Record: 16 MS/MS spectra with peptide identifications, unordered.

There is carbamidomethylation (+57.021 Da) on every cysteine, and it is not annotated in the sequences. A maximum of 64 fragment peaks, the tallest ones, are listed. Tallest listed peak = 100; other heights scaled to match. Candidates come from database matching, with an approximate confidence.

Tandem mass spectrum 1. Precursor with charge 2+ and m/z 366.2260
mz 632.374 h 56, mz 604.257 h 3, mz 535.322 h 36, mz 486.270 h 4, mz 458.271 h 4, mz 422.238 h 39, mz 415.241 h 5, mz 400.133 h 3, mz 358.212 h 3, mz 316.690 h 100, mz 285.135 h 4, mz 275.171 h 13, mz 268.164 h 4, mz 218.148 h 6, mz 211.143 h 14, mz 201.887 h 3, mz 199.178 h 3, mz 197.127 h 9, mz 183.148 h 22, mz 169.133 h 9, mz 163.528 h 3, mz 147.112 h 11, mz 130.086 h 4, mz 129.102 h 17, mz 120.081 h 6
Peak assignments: 120.081 F immonium | 129.102 y1-18 | 130.086 y1-17 | 147.112 y1 | 169.133 a2 | 183.148 PL-28 internal | 197.127 b2 | 211.143 PL internal | 218.148 y2 | 268.164 y5(2+) | 275.171 y3 | 316.690 y6(2+) | 358.212 PLF internal | 422.238 y4 | 486.270 PLFGA internal | 535.322 y5 | 632.374 y6
Suggested sequence: VPLFGAK, firm
Elemental formula: C36H58N8O8; Bond coverage: 6 of 6; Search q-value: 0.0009; Protein's organism: Caenorhabditis elegans

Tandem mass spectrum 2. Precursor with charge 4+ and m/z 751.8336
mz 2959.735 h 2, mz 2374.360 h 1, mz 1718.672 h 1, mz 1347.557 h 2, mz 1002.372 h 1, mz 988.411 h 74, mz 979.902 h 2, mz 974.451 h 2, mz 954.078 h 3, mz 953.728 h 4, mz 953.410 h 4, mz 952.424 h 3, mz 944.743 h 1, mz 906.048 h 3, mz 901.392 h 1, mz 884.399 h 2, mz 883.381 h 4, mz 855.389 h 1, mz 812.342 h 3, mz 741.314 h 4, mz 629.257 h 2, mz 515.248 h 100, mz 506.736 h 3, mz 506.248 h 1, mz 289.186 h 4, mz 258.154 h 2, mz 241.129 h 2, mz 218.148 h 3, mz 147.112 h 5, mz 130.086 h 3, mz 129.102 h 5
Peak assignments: 129.102 y1-18 | 130.086 y1-17 | 147.112 y1 | 218.148 y2 | 241.129 b2-17 | 258.154 b2 | 289.186 y3 | 506.248 y9-18(2+) | 506.736 y9-17(2+) | 515.248 y9(2+) | 741.314 PREEND internal | 906.048 b22(3+) | 953.410 b24(3+) | 974.451 b8 | 979.902 b16-17(2+) | 988.411 b16(2+) | 1347.557 b11
Suggested sequence: TRPVEFEDEEDNENRDPREENDAAK, good
Elemental formula: C121H186N38O52; Bond coverage: 7 of 24; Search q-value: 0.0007; Protein's organism: Caenorhabditis elegans

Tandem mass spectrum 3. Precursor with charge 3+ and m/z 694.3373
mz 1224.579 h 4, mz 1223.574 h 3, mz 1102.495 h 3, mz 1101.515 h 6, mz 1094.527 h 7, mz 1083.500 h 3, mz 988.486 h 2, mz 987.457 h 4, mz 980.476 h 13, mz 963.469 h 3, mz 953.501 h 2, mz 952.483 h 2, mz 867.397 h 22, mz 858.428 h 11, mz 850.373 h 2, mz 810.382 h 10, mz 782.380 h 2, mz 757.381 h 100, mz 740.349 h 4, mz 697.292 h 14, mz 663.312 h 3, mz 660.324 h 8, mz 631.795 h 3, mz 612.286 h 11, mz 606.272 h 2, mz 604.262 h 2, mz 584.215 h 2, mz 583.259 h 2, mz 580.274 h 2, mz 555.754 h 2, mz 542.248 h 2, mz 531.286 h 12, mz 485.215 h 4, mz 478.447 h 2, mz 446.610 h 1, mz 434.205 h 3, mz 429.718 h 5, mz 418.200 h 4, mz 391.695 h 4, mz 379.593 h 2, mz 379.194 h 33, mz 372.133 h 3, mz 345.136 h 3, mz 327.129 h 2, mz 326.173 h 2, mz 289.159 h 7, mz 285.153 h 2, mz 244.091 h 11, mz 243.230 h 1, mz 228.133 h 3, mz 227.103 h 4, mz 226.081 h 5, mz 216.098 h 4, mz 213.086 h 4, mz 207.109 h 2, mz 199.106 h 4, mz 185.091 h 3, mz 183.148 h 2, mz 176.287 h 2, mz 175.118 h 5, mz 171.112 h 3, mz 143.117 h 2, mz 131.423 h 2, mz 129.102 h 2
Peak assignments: 143.117 IG-28 internal | 171.112 IG internal | 175.118 y1 | 183.148 a2 | 185.091 PD-28 internal | 199.106 TP internal | 213.086 PD internal | 216.098 NE-28 internal | 226.081 NE-18 internal | 227.103 PE internal | 228.133 NI internal | 244.091 NE internal | 285.153 NIG internal | 289.159 y2 | 326.173 b3 | 372.133 PCN internal | 379.194 y6(2+) | 418.200 y3 | 429.718 y7(2+) | 485.215 PCNI internal | 531.286 y4 | 542.248 y9-18(2+) | 583.259 b5 | 584.215 PDPCN internal | 660.324 y5 | 697.292 b6 | 740.349 y6-17 | 757.381 y6 | 782.380 a7 | 810.382 b7 | 850.373 b8-17 | 858.428 y7 | 867.397 b8 | 952.483 a9 | 963.469 b9-17 | 980.476 b9 | 987.457 y8 | 1083.500 y9-18 | 1094.527 b10 | 1101.515 y9 | 1223.574 b11 | 1224.579 b11 isotope
Suggested sequence: IPDPCNIGLNETPEIENR, firm
Elemental formula: C87H141N25O32S; Bond coverage: 14 of 17; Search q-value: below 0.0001; Protein's organism: Caenorhabditis elegans

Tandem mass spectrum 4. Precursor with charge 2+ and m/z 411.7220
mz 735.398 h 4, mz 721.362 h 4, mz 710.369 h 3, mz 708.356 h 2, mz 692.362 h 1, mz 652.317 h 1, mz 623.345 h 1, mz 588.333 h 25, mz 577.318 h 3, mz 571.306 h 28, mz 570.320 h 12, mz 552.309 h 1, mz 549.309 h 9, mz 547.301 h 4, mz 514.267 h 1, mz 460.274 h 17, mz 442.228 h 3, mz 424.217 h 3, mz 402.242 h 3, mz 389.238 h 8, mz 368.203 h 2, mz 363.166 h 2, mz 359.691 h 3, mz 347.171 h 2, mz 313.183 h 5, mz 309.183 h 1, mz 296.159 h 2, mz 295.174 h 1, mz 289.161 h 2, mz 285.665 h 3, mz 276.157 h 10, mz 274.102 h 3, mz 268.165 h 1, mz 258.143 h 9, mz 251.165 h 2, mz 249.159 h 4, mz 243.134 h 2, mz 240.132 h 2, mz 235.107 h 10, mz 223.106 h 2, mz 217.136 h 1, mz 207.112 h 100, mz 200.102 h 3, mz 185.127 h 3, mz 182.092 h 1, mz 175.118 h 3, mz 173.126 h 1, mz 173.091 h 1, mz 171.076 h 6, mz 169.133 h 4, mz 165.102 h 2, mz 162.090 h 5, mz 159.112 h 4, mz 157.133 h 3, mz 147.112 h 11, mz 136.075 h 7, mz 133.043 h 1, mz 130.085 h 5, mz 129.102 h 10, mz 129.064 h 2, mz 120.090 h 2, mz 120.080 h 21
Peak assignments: 120.080 F immonium | 129.102 y1-18 | 130.085 y1-17 | 147.112 y1 | 157.133 AL-28 internal | 185.127 AL internal | 200.102 QA internal | 207.112 a2 | 235.107 b2 | 243.134 LE internal | 258.143 y2-18 | 276.157 y2 | 285.665 y5-18(2+) | 313.183 QAL internal | 347.171 FQA internal | 359.691 y6-17(2+) | 363.166 b3 | 368.203 y6(2+) | 389.238 y3 | 442.228 QALE internal | 460.274 y4 | 570.320 y5-18 | 571.306 y5-17 | 588.333 y5 | 735.398 y6
Suggested sequence: SFQALEK, firm
Elemental formula: C37H59N9O12; Bond coverage: 6 of 6; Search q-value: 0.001; Protein's organism: Caenorhabditis elegans

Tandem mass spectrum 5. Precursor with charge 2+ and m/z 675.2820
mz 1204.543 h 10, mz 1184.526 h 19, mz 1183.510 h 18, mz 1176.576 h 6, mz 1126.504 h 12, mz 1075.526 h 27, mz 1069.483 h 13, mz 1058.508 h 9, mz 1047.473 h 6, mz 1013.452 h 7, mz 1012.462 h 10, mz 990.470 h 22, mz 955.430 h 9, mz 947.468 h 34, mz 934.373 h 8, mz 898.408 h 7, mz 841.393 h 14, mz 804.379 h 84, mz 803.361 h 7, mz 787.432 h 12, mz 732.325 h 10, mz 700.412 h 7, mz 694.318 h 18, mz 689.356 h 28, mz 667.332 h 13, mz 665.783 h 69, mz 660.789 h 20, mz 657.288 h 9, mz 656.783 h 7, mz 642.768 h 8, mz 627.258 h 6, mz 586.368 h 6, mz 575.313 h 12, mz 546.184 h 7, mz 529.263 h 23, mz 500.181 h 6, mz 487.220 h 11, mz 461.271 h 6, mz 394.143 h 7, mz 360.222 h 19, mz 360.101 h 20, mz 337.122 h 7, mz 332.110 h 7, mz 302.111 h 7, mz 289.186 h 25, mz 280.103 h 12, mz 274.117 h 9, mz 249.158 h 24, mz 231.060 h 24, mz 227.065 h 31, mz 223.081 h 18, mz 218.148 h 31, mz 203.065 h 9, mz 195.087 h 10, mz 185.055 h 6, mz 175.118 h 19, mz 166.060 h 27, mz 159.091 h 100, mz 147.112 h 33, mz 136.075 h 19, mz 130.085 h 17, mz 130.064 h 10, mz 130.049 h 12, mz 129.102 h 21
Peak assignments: 129.102 y1-18 | 130.049 b1 | 130.085 y1-17 | 147.112 y1 | 159.091 W immonium | 203.065 DD-28 internal | 218.148 y2 | 227.065 b2-18 | 231.060 DD internal | 274.117 DW-28 internal | 289.186 y3 | 302.111 DW internal | 332.110 a3 | 360.101 b3 | 360.222 y4 | 461.271 y5 | 487.220 y9-17(2+) | 546.184 b4 | 575.313 y6 | 689.356 y7 | 804.379 y8 | 990.470 y9
Suggested sequence: [Acetyl]-SDDWDNNTAAAK, firm
Elemental formula: C55H80N16O24; Bond coverage: 10 of 11; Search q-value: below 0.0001; Protein's organism: Caenorhabditis elegans

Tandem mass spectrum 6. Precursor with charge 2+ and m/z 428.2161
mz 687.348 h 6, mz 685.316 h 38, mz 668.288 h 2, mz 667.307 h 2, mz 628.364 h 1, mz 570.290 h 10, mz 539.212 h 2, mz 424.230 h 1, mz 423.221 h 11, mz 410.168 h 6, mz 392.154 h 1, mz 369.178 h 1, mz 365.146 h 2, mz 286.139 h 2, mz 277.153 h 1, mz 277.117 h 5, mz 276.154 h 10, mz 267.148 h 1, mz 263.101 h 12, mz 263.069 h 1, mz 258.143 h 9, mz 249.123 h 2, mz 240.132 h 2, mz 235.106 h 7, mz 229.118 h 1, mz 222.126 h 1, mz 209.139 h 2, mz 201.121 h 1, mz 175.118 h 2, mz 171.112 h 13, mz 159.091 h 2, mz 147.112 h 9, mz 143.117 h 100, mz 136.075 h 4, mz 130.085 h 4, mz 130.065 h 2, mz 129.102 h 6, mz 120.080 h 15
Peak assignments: 120.080 F immonium | 129.102 y1-18 | 130.085 y1-17 | 143.117 a2 | 147.112 y1 | 171.112 b2 | 201.121 ID-28 internal | 229.118 ID internal | 235.106 DF-28 internal | 249.123 FE-28 internal | 258.143 a3 | 263.101 DF internal | 276.154 y2 | 277.117 FE internal | 286.139 b3 | 410.168 DFF internal | 423.221 y3 | 539.212 DFFE internal | 570.290 y4 | 667.307 y5-18 | 668.288 y5-17 | 685.316 y5
Suggested sequence: GIDFFEK, firm
Elemental formula: C41H58N8O12; Bond coverage: 5 of 6; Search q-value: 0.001; Protein's organism: Caenorhabditis elegans

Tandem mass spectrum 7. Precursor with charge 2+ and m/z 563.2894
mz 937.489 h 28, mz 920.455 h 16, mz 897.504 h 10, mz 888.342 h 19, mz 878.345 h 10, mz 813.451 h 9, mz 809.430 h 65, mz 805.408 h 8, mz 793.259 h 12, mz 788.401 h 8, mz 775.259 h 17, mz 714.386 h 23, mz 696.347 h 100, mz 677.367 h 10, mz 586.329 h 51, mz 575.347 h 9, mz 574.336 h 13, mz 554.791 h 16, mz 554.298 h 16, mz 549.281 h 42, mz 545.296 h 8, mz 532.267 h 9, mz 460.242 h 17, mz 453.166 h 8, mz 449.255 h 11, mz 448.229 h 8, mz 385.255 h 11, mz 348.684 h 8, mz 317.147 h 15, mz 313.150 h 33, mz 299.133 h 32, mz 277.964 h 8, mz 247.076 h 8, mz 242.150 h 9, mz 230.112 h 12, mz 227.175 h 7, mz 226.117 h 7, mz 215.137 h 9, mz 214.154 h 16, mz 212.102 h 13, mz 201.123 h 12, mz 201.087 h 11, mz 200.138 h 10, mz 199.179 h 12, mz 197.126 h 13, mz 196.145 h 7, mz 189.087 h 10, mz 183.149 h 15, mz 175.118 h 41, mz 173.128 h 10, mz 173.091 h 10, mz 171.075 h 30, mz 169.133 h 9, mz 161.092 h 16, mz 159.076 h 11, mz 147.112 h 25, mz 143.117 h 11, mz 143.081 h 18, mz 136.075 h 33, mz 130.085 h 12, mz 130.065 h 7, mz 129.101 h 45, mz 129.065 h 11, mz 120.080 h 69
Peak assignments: 120.080 F immonium | 161.092 a2 | 171.075 b2-18 | 175.118 y1 | 189.087 b2 | 212.102 TQ-18 internal | 214.154 QI-28 internal | 230.112 TQ internal | 242.150 QI internal | 299.133 b3-18 | 317.147 b3 | 448.229 y3 | 460.242 y7-18(2+) | 549.281 y4 | 696.347 y5 | 809.430 y6 | 920.455 y7-17 | 937.489 y7
Suggested sequence: STQIFTCLR, firm
Elemental formula: C48H80N14O15S; Bond coverage: 6 of 8; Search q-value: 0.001; Protein's organism: Caenorhabditis elegans

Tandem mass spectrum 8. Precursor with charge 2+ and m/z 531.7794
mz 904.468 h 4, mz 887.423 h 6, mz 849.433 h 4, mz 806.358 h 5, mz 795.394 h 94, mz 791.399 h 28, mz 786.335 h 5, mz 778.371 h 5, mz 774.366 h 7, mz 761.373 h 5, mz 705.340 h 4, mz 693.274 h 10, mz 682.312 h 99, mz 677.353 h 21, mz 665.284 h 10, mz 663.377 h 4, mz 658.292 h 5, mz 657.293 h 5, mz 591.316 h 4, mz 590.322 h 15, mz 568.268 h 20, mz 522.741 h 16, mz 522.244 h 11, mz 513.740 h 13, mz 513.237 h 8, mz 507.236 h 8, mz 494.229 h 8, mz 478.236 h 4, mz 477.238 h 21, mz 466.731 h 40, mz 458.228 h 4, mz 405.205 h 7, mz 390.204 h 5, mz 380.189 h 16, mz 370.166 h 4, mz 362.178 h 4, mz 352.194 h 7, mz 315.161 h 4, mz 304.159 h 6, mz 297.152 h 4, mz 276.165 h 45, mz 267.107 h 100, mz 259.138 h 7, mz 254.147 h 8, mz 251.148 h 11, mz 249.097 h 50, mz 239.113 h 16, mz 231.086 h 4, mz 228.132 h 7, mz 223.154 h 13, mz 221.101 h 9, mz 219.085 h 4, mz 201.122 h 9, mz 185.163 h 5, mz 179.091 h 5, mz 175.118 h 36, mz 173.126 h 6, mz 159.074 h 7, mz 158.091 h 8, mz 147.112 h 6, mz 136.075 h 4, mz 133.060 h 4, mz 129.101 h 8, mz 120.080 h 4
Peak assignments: 158.091 y1-17 | 159.074 b2 | 175.118 y1 | 254.147 b3-18 | 390.204 y3 | 477.238 y4 | 590.322 y5 | 677.353 y6 | 774.366 y7-17 | 791.399 y7 | 904.468 y8
Suggested sequence: ASLNSISSQR, firm
Elemental formula: C42H75N15O17; Bond coverage: 7 of 9; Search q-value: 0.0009; Protein's organism: Caenorhabditis elegans

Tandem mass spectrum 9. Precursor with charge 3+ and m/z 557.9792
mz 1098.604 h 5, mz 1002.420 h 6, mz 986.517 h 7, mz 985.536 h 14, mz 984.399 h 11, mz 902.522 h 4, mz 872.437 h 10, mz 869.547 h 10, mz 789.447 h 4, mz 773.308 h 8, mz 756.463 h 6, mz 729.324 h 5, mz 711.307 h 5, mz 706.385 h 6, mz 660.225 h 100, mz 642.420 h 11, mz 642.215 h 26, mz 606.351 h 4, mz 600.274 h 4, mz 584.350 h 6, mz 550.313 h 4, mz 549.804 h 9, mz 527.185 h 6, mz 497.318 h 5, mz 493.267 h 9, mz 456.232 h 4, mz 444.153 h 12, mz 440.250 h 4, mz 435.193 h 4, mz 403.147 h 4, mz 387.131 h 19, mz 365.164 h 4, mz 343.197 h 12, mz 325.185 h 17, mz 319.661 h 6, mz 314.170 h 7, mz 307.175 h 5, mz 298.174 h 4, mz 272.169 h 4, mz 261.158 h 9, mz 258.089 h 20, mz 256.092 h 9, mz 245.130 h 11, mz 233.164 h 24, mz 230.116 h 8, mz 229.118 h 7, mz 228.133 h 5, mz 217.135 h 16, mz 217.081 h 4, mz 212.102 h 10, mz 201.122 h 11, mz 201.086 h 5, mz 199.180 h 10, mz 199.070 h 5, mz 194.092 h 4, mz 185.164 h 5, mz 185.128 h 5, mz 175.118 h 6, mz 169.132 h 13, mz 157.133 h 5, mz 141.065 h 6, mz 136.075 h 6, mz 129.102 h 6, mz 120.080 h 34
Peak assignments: 120.080 F immonium | 175.118 y1 | 233.164 a2 | 261.158 b2 | 272.169 y2 | 314.170 LEA internal | 493.267 y8(2+) | 497.318 y4 | 549.804 y9(2+) | 584.350 y5 | 606.351 y10(2+) | 706.385 y12(2+) | 872.437 y7 | 1098.604 y9
Suggested sequence: FLEALILCQSPKPR, firm
Elemental formula: C76H126N20O20S; Bond coverage: 9 of 13; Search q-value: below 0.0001; Protein's organism: Caenorhabditis elegans

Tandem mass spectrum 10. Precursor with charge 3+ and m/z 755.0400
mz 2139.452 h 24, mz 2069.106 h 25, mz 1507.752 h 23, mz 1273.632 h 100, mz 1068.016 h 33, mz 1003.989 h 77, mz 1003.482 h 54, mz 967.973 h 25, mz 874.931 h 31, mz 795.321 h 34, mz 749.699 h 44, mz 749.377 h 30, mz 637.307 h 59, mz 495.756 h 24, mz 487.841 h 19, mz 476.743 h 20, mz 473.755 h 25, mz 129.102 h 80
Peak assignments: 495.756 b9(2+) | 637.307 y11(2+) | 749.377 precursor-17(3+) | 874.931 y15(2+) | 967.973 y17(2+) | 1003.482 y18(2+) | 1003.989 y18(2+) isotope | 1068.016 y19(2+) | 1273.632 y11 | 1507.752 y13
Suggested sequence: KEAADLQPHPAESGITEQWR, good
Elemental formula: C98H151N29O33; Bond coverage: 6 of 19; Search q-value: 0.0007; Protein's organism: Caenorhabditis elegans

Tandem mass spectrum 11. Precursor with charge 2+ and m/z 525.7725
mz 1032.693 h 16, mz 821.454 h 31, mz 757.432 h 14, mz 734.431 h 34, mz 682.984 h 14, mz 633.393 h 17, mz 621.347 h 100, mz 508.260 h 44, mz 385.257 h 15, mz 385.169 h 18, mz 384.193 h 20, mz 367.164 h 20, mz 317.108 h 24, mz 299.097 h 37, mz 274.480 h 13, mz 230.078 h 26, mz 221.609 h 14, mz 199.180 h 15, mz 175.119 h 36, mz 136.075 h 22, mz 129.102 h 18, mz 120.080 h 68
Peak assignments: 120.080 F immonium | 175.119 y1 | 230.078 b2 | 299.097 b3-18 | 317.108 b3 | 508.260 y3 | 621.347 y4 | 734.431 y5 | 821.454 y6
Suggested sequence: DNSIIFWR, firm
Elemental formula: C49H71N13O13; Bond coverage: 5 of 7; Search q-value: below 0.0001; Protein's organism: Caenorhabditis elegans

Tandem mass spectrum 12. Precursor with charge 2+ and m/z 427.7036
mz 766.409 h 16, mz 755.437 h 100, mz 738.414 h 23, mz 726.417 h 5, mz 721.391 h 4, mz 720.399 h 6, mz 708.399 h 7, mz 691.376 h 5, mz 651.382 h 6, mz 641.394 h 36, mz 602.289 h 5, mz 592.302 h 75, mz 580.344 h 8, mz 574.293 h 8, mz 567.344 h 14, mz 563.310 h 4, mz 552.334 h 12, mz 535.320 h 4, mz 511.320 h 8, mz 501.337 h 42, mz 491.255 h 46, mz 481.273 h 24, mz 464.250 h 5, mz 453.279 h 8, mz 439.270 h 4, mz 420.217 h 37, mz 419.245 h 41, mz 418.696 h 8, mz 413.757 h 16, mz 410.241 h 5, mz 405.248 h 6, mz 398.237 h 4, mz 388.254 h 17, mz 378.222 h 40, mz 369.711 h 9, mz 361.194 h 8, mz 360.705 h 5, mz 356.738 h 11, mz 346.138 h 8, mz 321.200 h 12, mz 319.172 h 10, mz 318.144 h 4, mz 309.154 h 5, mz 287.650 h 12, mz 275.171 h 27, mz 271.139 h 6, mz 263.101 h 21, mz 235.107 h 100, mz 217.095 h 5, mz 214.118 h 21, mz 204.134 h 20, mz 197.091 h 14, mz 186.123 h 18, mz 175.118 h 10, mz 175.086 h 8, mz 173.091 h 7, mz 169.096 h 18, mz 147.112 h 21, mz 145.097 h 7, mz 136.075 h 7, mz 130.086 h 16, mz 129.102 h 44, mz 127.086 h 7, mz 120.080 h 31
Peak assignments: 120.080 F immonium | 175.118 y1 | 235.107 a2 | 263.101 b2 | 287.650 y6-18(2+) | 319.172 y3 | 346.138 b3-18 | 418.696 precursor-18(2+) | 420.217 y4 | 491.255 y5 | 574.293 y6-18 | 592.302 y6
Suggested sequence: DFTATSGR, firm
Elemental formula: C35H55N11O14; Bond coverage: 5 of 7; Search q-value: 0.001; Protein's organism: Caenorhabditis elegans

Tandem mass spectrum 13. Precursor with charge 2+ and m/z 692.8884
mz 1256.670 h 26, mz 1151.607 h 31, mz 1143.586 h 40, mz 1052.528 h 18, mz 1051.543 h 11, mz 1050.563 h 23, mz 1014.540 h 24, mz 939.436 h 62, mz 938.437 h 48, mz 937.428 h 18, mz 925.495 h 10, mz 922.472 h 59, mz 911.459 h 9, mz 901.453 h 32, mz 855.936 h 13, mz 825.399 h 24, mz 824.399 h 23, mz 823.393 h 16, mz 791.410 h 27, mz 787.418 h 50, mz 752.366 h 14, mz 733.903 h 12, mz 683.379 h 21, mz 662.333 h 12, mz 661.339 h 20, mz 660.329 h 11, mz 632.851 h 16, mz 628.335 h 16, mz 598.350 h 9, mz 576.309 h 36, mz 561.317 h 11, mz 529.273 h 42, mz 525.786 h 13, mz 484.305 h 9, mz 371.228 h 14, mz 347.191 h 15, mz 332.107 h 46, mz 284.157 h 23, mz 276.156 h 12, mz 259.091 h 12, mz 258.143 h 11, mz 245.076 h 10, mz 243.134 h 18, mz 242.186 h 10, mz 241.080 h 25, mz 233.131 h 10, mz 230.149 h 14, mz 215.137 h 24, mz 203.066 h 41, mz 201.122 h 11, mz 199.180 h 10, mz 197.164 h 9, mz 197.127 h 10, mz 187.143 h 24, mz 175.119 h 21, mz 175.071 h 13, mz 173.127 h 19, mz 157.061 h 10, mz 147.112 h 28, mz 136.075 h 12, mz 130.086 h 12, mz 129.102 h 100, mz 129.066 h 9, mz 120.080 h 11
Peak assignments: 129.102 y1-18 | 130.086 y1-17 | 147.112 y1 | 242.186 b2 | 258.143 y2-18 | 276.156 y2 | 347.191 y3 | 371.228 b3 | 484.305 b4 | 561.317 y5 | 598.350 b5 | 787.418 y7 | 901.453 y8 | 925.495 b8 | 1014.540 y9 | 1143.586 y10 | 1256.670 y11
Suggested sequence: KLEINPETIAEK, firm
Elemental formula: C61H105N15O21; Bond coverage: 10 of 11; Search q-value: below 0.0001; Protein's organism: Caenorhabditis elegans

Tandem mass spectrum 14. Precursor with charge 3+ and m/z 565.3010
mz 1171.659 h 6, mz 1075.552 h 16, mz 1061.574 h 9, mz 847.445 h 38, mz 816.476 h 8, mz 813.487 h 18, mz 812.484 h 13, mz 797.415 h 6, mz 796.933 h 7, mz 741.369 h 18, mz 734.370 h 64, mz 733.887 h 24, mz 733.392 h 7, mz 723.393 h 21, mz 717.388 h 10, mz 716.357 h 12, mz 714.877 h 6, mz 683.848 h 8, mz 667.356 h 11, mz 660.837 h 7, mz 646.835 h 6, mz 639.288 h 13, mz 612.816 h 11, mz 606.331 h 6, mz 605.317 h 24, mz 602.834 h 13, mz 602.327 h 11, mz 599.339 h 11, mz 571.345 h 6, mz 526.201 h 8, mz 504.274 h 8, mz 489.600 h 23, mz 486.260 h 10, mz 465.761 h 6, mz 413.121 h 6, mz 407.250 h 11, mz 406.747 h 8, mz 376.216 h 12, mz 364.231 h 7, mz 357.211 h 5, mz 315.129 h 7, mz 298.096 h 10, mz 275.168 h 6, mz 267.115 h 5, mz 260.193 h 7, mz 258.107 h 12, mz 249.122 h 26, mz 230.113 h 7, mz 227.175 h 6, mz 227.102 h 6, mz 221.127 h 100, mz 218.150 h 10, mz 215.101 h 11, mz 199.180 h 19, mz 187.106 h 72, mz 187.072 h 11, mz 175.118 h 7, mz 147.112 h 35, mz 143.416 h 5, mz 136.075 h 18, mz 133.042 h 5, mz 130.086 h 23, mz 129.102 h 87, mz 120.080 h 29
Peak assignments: 120.080 F immonium | 129.102 y1-18 | 130.086 y1-17 | 147.112 y1 | 199.180 LI-28 internal | 221.127 a2 | 227.175 LI internal | 230.113 TQ internal | 249.122 b2 | 275.168 y2 | 357.211 KDL internal | 376.216 y3 | 486.260 y4-18 | 504.274 y4 | 602.327 y10(2+) | 602.834 y10(2+) isotope | 605.317 y5 | 714.877 y12-17(2+) | 716.357 b6-18 | 723.393 y12(2+) | 734.370 b6 | 796.933 y13(2+) | 847.445 b7 | 1075.552 y9
Suggested sequence: TFLEKDLIETQTQK, good
Elemental formula: C75H124N18O26; Bond coverage: 11 of 13; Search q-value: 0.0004; Protein's organism: Caenorhabditis elegans

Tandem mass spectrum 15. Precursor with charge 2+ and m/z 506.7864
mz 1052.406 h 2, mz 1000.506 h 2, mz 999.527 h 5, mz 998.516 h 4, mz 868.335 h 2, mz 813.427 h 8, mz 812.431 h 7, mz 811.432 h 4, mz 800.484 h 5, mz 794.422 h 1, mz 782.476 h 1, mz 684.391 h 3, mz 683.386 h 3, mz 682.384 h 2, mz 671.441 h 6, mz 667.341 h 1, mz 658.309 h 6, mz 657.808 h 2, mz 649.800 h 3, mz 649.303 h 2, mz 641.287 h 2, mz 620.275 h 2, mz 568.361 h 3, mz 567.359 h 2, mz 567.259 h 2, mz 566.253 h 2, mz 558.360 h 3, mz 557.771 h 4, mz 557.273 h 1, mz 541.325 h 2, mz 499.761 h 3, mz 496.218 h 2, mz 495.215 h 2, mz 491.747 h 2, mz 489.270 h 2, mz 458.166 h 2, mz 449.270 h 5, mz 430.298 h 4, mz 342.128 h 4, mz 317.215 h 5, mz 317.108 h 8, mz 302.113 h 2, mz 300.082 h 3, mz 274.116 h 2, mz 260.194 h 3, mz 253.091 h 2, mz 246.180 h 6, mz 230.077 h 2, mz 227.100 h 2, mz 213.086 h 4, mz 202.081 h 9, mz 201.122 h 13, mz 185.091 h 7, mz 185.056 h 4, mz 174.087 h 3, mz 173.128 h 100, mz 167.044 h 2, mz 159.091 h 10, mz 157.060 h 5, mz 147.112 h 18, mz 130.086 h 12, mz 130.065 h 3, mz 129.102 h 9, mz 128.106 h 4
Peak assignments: 129.102 y1-18 | 130.086 y1-17 | 147.112 y1 | 185.091 a2 | 213.086 b2 | 260.194 y2 | 342.128 b3 | 430.298 y4 | 449.270 y8(2+) | 541.325 y5-17 | 558.360 y5 | 671.441 y6 | 782.476 y7-18 | 800.484 y7
Suggested sequence: DPELQAVLK, firm
Elemental formula: C45H77N11O15; Bond coverage: 7 of 8; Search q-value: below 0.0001; Protein's organism: Caenorhabditis elegans

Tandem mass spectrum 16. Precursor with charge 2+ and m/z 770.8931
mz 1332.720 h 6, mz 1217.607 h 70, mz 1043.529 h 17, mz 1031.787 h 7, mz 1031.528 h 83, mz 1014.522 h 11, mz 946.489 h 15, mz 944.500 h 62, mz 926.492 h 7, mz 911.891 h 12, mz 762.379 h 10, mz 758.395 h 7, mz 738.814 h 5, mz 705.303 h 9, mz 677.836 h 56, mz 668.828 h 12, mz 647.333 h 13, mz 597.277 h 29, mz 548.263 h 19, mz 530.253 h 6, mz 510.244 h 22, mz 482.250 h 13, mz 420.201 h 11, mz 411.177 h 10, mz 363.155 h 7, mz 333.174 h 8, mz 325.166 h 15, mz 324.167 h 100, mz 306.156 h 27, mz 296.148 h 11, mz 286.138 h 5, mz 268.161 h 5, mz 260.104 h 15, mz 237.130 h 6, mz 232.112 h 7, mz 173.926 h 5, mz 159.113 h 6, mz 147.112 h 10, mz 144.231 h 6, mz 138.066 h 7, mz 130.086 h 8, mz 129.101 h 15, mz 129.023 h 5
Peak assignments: 129.101 y1-18 | 130.086 y1-17 | 147.112 y1 | 159.113 a2 | 306.156 b3-18 | 324.167 b3 | 333.174 y3 | 411.177 HWS internal | 420.201 y4 | 482.250 a4 | 510.244 b4 | 530.253 y5-18 | 548.263 y5 | 597.277 b5 | 647.333 y6 | 668.828 y12-18(2+) | 677.836 y12(2+) | 762.379 precursor-17(2+) | 926.492 y9-18 | 944.500 y9 | 1031.528 y10 | 1217.607 y11
Suggested sequence: SVHWSPSLVQSGEK, firm
Elemental formula: C68H105N19O22; Bond coverage: 9 of 13; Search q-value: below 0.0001; Protein's organism: Caenorhabditis elegans

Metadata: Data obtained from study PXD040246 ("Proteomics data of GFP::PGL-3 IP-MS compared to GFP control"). Taxon: Caenorhabditis elegans. Sample details: material: embryos; treatment: heat stress (26 °C); extract: GFP-Trap immunoprecipitation. The digesting enzyme was trypsin. Recorded with HCD fragmentation (instrument: Orbitrap Exploris 480).